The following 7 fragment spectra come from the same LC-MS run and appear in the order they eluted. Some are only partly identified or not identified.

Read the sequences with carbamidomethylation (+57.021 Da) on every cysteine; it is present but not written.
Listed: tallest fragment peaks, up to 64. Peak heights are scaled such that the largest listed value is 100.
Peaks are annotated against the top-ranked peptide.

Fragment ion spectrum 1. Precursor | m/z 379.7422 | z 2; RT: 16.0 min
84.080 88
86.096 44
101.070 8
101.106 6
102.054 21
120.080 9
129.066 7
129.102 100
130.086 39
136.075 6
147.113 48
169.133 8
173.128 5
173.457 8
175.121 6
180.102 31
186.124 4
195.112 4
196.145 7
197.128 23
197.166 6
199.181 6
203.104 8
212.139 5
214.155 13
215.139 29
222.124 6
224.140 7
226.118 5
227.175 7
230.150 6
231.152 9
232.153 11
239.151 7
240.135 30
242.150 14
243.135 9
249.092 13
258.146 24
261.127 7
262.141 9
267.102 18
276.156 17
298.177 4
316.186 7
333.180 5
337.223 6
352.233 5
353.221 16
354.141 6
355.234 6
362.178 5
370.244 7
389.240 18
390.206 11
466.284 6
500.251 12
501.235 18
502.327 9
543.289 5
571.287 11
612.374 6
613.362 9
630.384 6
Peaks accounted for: none
First choice: unidentified

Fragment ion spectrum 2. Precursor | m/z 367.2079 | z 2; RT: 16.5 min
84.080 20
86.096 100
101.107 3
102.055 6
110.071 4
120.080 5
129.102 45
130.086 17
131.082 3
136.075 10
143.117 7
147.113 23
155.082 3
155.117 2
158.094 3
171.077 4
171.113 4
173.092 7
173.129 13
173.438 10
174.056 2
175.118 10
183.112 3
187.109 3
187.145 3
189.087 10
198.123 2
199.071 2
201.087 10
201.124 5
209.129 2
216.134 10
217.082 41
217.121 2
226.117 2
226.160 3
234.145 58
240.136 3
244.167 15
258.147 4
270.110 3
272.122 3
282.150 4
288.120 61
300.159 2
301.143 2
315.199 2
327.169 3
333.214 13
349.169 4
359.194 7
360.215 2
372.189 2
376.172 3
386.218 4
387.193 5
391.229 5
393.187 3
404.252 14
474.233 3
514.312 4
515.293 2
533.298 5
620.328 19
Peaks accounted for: y(1) +K (147.113) | y(2) +S (234.145) | y(3) +V (333.214) | y(4) +A (404.252) | y(5) +E (533.298) | y(6) +S (620.328) | b(2) +IS (201.124) | y(1)-H2O (129.102) | y(1)-NH3 (130.086) | y(2)-H2O (216.134) | y(2)-NH3 (217.121) | y(3)-H2O (315.199) | y(5)-H2O^2 (258.147) | b(2)-H2O (183.112) | a(2) (173.129) | int(AV-CO) (143.117) | int(AV) (171.113) | int(EA-CO) (173.092) | int(VS) (187.109) | int(SE-CO) (189.087) | int(SE-H2O) (199.071) | int(EA) (201.087) | int(SE) (217.082) | int(SEA-H2O) (270.110) | int(SEA) (288.120) | int(EAV) (300.159) | imm(K-NH3) (84.080) | imm(L/I) (86.096) | imm(K) (101.107) | imm(E) (102.055)
First choice: ISEAVSK - confident, 98%
Theoretical neutral mass: 732.4018 Da | Backbone bonds with an ion: 6 of 6

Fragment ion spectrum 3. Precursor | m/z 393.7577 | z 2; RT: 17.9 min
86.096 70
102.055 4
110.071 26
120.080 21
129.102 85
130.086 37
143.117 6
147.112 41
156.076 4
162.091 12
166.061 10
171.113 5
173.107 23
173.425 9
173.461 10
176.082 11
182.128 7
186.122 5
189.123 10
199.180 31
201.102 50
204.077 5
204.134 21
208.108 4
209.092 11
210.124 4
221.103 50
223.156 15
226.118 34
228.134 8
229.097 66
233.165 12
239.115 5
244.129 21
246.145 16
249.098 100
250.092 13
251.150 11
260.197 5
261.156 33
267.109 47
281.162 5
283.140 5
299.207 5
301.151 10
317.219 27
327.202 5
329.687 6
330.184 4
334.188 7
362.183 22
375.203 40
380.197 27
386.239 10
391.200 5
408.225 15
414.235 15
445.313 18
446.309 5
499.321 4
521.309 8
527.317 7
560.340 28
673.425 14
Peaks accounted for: y(1) +K (147.112) | y(2) +I (260.197) | y(3) +G (317.219) | y(4) +K (445.313) | y(5) +D (560.340) | y(6) +I (673.425) | b(5) (527.317) | y(1)-H2O (129.102) | y(1)-NH3 (130.086) | y(3)-H2O (299.207) | a(2) (199.180) | a(5) (499.321) | int(DKG) (301.151) | int(IDKG) (414.235) | imm(L/I) (86.096)
First choice: LIDKGIK - likely, 80%; ILDKGLK - unlikely, 15%

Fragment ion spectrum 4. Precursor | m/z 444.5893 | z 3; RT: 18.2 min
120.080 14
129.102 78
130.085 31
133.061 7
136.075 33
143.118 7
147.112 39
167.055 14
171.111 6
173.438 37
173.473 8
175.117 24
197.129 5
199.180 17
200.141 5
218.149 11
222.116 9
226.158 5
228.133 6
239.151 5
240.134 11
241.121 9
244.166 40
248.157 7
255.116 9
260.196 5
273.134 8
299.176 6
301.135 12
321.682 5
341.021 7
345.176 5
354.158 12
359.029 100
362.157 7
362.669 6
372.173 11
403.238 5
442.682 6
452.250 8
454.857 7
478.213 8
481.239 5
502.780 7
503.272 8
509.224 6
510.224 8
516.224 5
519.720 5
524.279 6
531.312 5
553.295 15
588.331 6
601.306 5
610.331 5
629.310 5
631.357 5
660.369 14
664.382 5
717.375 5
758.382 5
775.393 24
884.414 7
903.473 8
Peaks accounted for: y(1) +R (175.117) | y(3) +ID (403.238) | y(5) +EK (660.369) | y(6) +D (775.393) | y(7) +K (903.473) | y(7)^2 (452.250) | y(8)^2 +T (502.780) | y(9)^2 +T (553.295) | y(5)-H2O^2 (321.682) | y(6)-NH3 (758.382) | a(2) (199.180)
First choice: ILTTKDEKIDR - probable, 95%
Theoretical neutral mass: 1330.7456 Da | Backbone bonds with an ion: 7 of 10

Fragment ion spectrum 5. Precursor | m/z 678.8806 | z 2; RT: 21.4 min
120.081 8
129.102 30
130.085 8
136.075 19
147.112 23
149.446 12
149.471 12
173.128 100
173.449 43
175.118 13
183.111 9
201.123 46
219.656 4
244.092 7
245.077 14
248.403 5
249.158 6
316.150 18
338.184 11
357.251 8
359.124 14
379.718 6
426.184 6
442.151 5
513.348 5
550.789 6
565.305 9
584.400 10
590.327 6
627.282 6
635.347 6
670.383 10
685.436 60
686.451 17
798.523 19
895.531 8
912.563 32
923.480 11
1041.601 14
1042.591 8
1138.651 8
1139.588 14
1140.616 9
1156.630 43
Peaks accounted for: y(1) +K (147.112) | y(3) +PI (357.251) | y(4) +R (513.348) | y(6) +TA (685.436) | y(7) +I (798.523) | y(8) +N (912.563) | y(9) +E (1041.601) | y(10) +D (1156.630) | b(2) +TV (201.123) | b(3) +D (316.150) | y(1)-H2O (129.102) | y(1)-NH3 (130.085) | y(8)-NH3 (895.531) | b(2)-H2O (183.111) | a(2) (173.128) | int(EN) (244.092) | int(DE) (245.077)
First choice: TVDENITARPIK - confident, 98%
Theoretical neutral mass: 1355.7409 Da | Backbone bonds with an ion: 8 of 11

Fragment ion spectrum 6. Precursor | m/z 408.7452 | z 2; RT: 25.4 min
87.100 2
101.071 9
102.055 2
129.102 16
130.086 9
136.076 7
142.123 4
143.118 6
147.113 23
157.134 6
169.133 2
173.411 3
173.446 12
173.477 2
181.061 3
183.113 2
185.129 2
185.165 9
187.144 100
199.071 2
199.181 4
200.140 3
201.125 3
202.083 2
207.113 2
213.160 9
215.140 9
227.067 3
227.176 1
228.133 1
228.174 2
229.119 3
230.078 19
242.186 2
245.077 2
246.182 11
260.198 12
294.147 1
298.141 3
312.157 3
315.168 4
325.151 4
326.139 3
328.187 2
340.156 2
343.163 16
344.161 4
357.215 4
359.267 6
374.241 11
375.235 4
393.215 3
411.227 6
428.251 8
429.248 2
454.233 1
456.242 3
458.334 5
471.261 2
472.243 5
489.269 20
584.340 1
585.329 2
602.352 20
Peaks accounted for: y(1) +K (147.113) | y(2) +L (260.198) | y(3) +N (374.241) | y(4) +D (489.269) | y(5) +I (602.352) | b(2) +TI (215.140) | y(1)-H2O (129.102) | y(1)-NH3 (130.086) | y(2)-H2O (242.186) | y(3)-NH3 (357.215) | y(4)-H2O (471.261) | y(4)-NH3 (472.243) | y(5)-H2O (584.340) | y(5)-NH3 (585.329) | a(2) (187.144) | int(II-CO) (199.181) | int(NL-CO) (200.140) | int(ID-CO) (201.125) | int(DN-CO) (202.083) | int(II) (227.176) | int(NL) (228.133) | int(ID) (229.119) | int(DN) (230.078) | int(IDN) (343.163)
First choice: TIIDNLK - probable, 90%
Theoretical neutral mass: 815.4753 Da | Backbone bonds with an ion: 5 of 6

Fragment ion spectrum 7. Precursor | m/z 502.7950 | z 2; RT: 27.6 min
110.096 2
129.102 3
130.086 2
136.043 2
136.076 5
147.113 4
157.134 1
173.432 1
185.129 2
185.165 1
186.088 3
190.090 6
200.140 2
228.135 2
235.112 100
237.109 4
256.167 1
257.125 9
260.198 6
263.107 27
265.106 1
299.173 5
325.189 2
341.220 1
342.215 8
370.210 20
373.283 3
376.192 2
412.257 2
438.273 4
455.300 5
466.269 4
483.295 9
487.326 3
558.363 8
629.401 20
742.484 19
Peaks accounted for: y(1) +K (147.113) | y(2) +I (260.198) | y(3) +I (373.283) | b(2) +KA (200.140) | y(1)-H2O (129.102) | y(1)-NH3 (130.086)
First choice: KALDM(+15.99)GIIK - possible, 60%

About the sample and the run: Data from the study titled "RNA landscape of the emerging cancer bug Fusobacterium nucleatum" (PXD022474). Sample species: Fusobacterium nucleatum subsp. nucleatum ATCC 23726. Proteins were proteolysed with trypsin. Fragmentation was carried out by HCD, with Orbitrap Fusion as the instrument.